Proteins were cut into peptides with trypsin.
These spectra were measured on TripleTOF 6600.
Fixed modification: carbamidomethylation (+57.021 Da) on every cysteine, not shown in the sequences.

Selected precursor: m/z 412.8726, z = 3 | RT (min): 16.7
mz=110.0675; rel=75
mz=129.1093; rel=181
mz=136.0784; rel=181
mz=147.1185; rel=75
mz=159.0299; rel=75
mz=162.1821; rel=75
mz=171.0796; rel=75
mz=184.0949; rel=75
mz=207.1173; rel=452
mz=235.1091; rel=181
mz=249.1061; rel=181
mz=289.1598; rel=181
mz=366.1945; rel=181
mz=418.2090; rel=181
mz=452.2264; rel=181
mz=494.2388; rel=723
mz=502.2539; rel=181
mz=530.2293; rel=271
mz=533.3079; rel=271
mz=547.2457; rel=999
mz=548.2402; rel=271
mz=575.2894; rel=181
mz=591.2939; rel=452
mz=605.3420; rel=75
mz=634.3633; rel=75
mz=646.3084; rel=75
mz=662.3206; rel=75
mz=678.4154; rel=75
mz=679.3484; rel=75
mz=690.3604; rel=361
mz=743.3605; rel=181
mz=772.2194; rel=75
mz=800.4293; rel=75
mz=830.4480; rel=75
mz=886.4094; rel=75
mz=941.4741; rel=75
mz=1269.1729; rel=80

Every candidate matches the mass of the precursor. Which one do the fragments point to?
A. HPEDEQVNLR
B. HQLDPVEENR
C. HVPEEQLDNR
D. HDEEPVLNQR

B, sequence HQLDPVEENR.

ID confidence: probable
Matched peaks: 289.1598 y2; 418.2090 y3; 494.2388 b4; 530.2293 y4-NH3; 547.2457 y4; 591.2939 b5; 646.3084 y5; 690.3604 b6; 743.3605 y6